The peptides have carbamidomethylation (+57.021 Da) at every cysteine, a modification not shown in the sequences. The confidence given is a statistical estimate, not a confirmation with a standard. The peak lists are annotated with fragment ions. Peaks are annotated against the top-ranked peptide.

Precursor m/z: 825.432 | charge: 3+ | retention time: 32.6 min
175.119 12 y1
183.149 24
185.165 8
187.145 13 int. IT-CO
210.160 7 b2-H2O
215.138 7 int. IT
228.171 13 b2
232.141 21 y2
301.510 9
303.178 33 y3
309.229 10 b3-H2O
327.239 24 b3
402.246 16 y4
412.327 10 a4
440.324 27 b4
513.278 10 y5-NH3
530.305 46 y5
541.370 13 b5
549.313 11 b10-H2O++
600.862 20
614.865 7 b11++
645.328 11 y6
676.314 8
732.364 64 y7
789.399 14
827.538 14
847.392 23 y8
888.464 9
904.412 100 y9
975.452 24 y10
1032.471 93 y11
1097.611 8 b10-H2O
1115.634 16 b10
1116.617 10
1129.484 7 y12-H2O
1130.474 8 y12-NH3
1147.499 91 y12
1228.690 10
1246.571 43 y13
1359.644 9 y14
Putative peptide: KVVITKDETTIVDGAGDSDQVAGR - 99%
Calculated monoisotopic mass: 2473.2660 Da; Measured neutral mass: 2473.274 Da

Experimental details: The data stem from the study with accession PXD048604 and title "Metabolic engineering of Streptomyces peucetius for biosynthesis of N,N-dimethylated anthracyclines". The sample was obtained from Streptomyces peucetius subsp. caesius. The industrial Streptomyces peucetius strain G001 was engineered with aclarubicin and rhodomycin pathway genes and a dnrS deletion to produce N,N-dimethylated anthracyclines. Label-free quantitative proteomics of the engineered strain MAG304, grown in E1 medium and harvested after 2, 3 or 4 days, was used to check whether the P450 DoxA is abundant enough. enzyme=trypsin. Mass spectrometer Q Exactive HF, fragmentation HCD.